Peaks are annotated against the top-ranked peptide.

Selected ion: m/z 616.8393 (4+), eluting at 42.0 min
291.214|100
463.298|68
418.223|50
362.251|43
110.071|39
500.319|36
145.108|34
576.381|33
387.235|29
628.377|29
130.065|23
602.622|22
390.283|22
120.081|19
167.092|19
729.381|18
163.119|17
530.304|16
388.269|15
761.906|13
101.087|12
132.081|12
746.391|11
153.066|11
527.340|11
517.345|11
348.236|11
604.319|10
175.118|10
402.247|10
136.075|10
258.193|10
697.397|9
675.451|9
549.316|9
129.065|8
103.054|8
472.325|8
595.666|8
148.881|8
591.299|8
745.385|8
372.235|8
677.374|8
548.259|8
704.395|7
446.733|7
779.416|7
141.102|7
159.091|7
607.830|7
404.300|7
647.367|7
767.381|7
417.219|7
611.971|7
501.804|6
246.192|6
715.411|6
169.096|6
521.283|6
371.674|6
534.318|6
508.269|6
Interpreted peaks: immonium H 110.071, cleaved tag 145.108, b1 258.193, y1 291.214, y2 362.251, b2 387.235, y3 463.298, a3 472.325, b3 500.319, y13+++ 508.269, y4 576.381, b4 628.377, y5 675.451, b5-H2O 697.397, y12++ 704.395, b5 715.411, y13++ 761.906
Candidates:
* (itraq4)-LEIQSQVDSQHVGHSVLTAK(itraq4): 0.99
Modified residues: an iTRAQ 4-plex tag on the N-terminus and an iTRAQ 4-plex tag on K20 | Mass error: -1.8 ppm | Protein: Apolipoprotein B-100 (APOB, P04114) | Measured neutral mass: 2463.328 Da

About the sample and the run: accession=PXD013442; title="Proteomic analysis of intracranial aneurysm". Species sampled: Homo sapiens. Experimental condition: material: brain vessel tissue; groups in itraq mix: control and three intracranial aneurysm subgroups (pooled). Protease used: trypsin. Mass spectrometer LTQ Orbitrap, fragmentation HCD.